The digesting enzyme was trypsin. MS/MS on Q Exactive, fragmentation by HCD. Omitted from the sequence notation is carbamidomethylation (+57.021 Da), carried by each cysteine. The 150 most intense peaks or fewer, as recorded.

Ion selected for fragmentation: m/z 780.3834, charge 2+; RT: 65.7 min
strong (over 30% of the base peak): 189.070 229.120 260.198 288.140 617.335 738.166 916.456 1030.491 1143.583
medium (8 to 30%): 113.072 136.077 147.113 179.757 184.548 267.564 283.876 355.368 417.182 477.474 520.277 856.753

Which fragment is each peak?
1030.491 y9 | 617.335 y5 | 916.456 y8 | 189.070 b2 | 1143.583 y10 | 229.120 VE internal | 288.140 b3 | 260.198 y2 | 417.182 b4 | 147.113 y1 | 520.277 y4

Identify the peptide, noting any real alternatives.
GMVELNGNQPMEIK (0.99)

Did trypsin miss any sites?
Missed sites: 0.